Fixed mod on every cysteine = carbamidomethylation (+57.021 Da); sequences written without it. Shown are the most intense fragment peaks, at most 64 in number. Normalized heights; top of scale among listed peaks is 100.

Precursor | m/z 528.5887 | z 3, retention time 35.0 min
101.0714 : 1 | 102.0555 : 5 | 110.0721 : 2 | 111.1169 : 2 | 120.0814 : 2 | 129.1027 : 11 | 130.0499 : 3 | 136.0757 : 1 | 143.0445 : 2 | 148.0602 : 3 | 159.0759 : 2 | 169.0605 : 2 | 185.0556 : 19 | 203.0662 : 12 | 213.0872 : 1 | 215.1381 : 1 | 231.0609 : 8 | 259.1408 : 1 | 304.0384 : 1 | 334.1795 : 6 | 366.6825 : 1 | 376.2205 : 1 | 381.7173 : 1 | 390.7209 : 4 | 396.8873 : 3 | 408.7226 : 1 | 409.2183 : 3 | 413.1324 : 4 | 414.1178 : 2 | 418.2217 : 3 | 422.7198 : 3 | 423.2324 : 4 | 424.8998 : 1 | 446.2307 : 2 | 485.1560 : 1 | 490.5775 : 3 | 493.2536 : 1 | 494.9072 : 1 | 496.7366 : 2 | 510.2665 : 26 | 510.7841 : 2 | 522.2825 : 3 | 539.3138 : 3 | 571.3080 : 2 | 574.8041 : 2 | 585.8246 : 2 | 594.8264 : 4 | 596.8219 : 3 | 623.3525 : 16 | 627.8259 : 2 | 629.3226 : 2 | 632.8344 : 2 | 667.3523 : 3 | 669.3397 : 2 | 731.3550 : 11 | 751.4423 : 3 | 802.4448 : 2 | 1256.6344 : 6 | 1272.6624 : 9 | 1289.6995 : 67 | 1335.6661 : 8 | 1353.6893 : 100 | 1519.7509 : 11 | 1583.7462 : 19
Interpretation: DDPDRSM(+15.99)KLSFRT
Conf.: secure, 99%
PTMs: oxidation on M7
Calculated monoisotopic mass: 1582.7410 Da
Matched intensity: 68%
Cleavages seen: 8 of 12
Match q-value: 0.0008
Neutral mass: 1582.744 Da
Fragment annotation:
101.0714 : 1 "unassigned" | 102.0555 : 5 "y1-18" | 110.0721 : 2 "unassigned" | 111.1169 : 2 "unassigned" | 120.0814 : 2 "imm. F" | 129.1027 : 11 "unassigned" | 130.0499 : 3 "unassigned" | 136.0757 : 1 "unassigned" | 143.0445 : 2 "unassigned" | 148.0602 : 3 "unassigned" | 159.0759 : 2 "unassigned" | 169.0605 : 2 "unassigned" | 185.0556 : 19 "unassigned" | 203.0662 : 12 "a2" | 213.0872 : 1 "int. DP" | 215.1381 : 1 "unassigned" | 231.0609 : 8 "b2" | 259.1408 : 1 "y2-17" | 304.0384 : 1 "unassigned" | 334.1795 : 6 "unassigned" | 366.6825 : 1 "unassigned" | 376.2205 : 1 "y6^2+" | 381.7173 : 1 "unassigned" | 390.7209 : 4 "unassigned" | 396.8873 : 3 "unassigned" | 408.7226 : 1 "unassigned" | 409.2183 : 3 "unassigned" | 413.1324 : 4 "unassigned" | 414.1178 : 2 "unassigned" | 418.2217 : 3 "unassigned" | 422.7198 : 3 "unassigned" | 423.2324 : 4 "y3" | 424.8998 : 1 "unassigned" | 446.2307 : 2 "unassigned" | 485.1560 : 1 "unassigned" | 490.5775 : 3 "unassigned" | 493.2536 : 1 "y8^2+" | 494.9072 : 1 "unassigned" | 496.7366 : 2 "unassigned" | 510.2665 : 26 "y4" | 510.7841 : 2 "unassigned" | 522.2825 : 3 "unassigned" | 539.3138 : 3 "y9-64^2+" | 571.3080 : 2 "y9^2+" | 574.8041 : 2 "unassigned" | 585.8246 : 2 "unassigned" | 594.8264 : 4 "unassigned" | 596.8219 : 3 "unassigned" | 623.3525 : 16 "y5" | 627.8259 : 2 "unassigned" | 629.3226 : 2 "unassigned" | 632.8344 : 2 "unassigned" | 667.3523 : 3 "unassigned" | 669.3397 : 2 "unassigned" | 731.3550 : 11 "int. PDRSM(+15.99)K" | 751.4423 : 3 "y6" | 802.4448 : 2 "unassigned" | 1256.6344 : 6 "y10" | 1272.6624 : 9 "unassigned" | 1289.6995 : 67 "y11-64" | 1335.6661 : 8 "y11-18" | 1353.6893 : 100 "y11" | 1519.7509 : 11 "unassigned" | 1583.7462 : 19 "precursor"

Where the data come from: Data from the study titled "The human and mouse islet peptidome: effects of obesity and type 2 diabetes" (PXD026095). Species listed for the study: Homo sapiens and Mus musculus. The analysis was done without digesting the sample with a protease. The measurements were made on Q Exactive.